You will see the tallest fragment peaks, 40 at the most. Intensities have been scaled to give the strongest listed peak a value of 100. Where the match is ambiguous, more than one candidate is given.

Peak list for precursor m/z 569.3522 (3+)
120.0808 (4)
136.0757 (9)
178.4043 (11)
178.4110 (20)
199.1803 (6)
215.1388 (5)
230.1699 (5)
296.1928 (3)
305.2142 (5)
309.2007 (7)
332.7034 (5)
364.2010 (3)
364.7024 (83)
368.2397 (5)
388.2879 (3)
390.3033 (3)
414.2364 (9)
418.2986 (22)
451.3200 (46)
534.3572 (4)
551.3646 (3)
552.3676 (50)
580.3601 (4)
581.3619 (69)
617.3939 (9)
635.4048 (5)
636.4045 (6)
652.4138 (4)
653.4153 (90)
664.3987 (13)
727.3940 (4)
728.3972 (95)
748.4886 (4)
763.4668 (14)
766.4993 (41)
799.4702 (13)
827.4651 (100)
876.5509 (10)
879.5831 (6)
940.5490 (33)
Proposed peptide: (+304.21)-LYM(+15.99)VLITTK(+304.21)
Confidence in the match: 99%
Modified residues: a TMTpro tag on the N-terminus, oxidation on M3 and a TMTpro tag on K9
Molecular formula: C67[13C]14H138N12[15N]4O20S
Error: +0.2 ppm
Share of listed intensity explained: 77%
Backbone bonds with an ion: 8 of 8
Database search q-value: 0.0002
Taxon: Homo sapiens
Precursor neutral mass: 1705.035 Da
Order not shown by the fragments: none
Peak identities: 136.0757 = Y immonium | 215.1388 = int(IT) | 305.2142 = tag ion | 390.3033 = a1 | 418.2986 = b1 | 451.3200 = y1 | 534.3572 = y2-H2O | 552.3676 = y2 | 581.3619 = b2 | 635.4048 = y3-H2O | 653.4153 = y3 | 664.3987 = b3-CH4SO | 728.3972 = b3 | 748.4886 = y4-H2O | 763.4668 = b4-CH4SO | 766.4993 = y4 | 799.4702 = a4 | 827.4651 = b4 | 876.5509 = b5-CH4SO | 879.5831 = y5 | 940.5490 = b5

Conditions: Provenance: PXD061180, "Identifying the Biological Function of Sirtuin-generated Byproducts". The sample was obtained from Homo sapiens. Conditions of this sample: strain: HCT116; material: cell lysate; extract: soluble fraction after 48-58 °C heat gradient; multiplexed treatments: water control, O-acetyl-ADP-ribose, ADP-ribose, nicotinamide, NAD, AMP (1 mM each). Proteins were proteolysed with trypsin. Instrument and fragmentation method: Orbitrap Fusion Lumos, HCD.